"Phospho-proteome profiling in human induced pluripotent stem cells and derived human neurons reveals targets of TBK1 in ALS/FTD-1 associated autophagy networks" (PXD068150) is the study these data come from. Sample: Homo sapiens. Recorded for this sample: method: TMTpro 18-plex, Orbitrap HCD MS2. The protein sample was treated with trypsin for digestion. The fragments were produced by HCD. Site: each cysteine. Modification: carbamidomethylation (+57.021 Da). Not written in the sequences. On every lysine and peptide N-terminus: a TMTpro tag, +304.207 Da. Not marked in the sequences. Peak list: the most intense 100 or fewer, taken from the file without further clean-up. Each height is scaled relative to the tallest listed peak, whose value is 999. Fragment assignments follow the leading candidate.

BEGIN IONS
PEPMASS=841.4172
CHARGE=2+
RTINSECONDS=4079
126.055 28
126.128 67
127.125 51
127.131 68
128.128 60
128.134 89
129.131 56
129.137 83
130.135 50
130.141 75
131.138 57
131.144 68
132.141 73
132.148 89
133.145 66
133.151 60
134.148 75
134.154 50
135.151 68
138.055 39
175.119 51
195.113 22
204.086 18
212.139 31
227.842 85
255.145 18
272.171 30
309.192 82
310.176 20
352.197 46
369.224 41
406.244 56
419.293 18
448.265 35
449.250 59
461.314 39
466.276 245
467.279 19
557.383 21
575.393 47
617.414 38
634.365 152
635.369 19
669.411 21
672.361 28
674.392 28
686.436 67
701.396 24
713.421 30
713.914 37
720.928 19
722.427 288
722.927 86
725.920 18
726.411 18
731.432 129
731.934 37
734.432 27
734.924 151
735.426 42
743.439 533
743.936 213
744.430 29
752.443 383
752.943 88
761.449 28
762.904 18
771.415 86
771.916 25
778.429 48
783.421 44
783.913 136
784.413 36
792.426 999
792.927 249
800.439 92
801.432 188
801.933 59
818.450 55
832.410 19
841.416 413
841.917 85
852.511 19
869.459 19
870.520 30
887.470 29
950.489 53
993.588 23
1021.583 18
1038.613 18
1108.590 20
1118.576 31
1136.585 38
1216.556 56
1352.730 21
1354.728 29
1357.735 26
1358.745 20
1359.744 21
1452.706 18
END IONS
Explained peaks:
175.119 y1 +R
272.171 y2 +P
369.224 y3 +P
466.276 y4 +P
634.365 y6 +PA
461.314 b1 +R
617.414 b2 +R
1216.556 b7
255.145 y2-NH3
352.197 y3-NH3
448.265 y4-H2O
449.250 y4-NH3
800.439 y8-H3PO4
686.436 b3-H3PO4
950.489 b5-H3PO4
1118.576 b7-H3PO4
792.426 precursor-H3PO4²⁺
832.410 precursor-H2O²⁺
841.416 precursor²⁺
126.128 reporter
127.125 reporter
127.131 reporter
128.128 reporter
128.134 reporter
129.131 reporter
129.137 reporter
130.135 reporter
130.141 reporter
131.138 reporter
131.144 reporter
132.141 reporter
132.148 reporter
133.145 reporter
133.151 reporter
134.148 reporter
134.154 reporter
135.151 reporter
467.279 y4 isotope
635.369 y6 isotope
792.927 precursor-H3PO4²⁺ isotope
841.917 precursor²⁺ isotope
Suggested sequence: RRS(ph)PS(ph)PAPPPR
Confidence: secure
Chemical formula: C60[13C]7H115N21[15N]2O23P2
Share of listed intensity explained: 52%
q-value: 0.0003
From protein: Serine/arginine repetitive matrix protein 1 (SRRM1, Q8IYB3)
Observed mass: 1680.820 Da
Stretches of unproven order: S3-S5, P6-A7